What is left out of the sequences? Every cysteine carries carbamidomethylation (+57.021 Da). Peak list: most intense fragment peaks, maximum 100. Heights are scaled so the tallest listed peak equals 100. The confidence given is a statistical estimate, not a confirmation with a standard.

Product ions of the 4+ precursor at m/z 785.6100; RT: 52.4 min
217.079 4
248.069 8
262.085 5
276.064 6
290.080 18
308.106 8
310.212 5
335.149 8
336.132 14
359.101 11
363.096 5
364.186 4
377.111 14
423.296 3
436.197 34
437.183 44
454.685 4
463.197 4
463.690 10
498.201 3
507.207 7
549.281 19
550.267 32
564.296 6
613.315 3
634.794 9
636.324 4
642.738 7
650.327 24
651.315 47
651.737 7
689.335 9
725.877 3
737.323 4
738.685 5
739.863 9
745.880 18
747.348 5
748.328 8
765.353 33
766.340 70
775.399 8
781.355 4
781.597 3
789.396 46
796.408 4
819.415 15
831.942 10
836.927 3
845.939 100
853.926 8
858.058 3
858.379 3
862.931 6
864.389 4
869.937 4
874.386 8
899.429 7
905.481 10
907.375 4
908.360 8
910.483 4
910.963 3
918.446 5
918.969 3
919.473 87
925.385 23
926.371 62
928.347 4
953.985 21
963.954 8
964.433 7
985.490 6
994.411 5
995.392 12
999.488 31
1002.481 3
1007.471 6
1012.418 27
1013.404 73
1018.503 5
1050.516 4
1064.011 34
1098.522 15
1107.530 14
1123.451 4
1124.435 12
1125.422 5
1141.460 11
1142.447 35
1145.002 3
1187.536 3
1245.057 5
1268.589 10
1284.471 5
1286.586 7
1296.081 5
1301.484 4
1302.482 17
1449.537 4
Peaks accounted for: 217.079 internal ES, 248.069 internal SC, 262.085 internal TC, 276.064 internal CD, 290.080 internal CE, 308.106 internal FC, 310.212 internal PLV, 335.149 y2+, 359.101 internal CES-H2O, 363.096 internal SCD, 364.186 b3+, 377.111 internal CES, 423.296 internal PLVL, 436.197 y3+, 454.685 y7-NH3++, 463.197 y7++, 498.201 y8-NH3++, 549.281 y4+, 564.296 b14+++, 613.315 b15+++, 634.794 b10++, 642.738 y10-NH3++, 650.327 y5+, 737.323 b6+, 738.685 b18+++, 739.863 b12++, 747.348 y6-H2O+, 748.328 y6-NH3+, 765.353 y6+, 789.396 b13++, 836.927 b14-H2O++, 845.939 b14++, 874.386 b7+, 907.375 y7-H2O+, 908.360 y7-NH3+, 910.963 b15-NH3++, 919.473 b15++, 925.385 y7+, 994.411 y8-H2O+, 995.392 y8-NH3+, 999.488 b16++, 1002.481 b8+, 1012.418 y8+, 1064.011 b17++, 1098.522 b18-H2O++, 1107.530 b18++, 1123.451 y9-H2O+, 1124.435 y9-NH3+, 1141.460 y9+, 1187.536 b19++, 1245.057 b20++, 1268.589 b10+, 1284.471 y10-NH3+, 1301.484 y10+, 1302.482 y10+ isotope
Possible peptides: {"TVYCNVHKHEPLVLFCESCDTLTCR via the M+1 peak": 0.75}
Measured neutral mass: 3138.411 Da (M+1 peak)

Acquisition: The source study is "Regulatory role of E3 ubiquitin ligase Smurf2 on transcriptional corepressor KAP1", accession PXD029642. The sample is from Homo sapiens. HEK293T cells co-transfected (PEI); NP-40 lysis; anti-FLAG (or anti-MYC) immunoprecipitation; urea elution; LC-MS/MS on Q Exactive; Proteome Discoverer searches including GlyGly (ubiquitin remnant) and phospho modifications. Recorded for this sample: strain: HEK293T; material: cells; genotype: FLAG-KAP1 overexpression. Peptides were produced with trypsin as the protease. For these measurements the instrument was Q Exactive and fragmentation was done by HCD.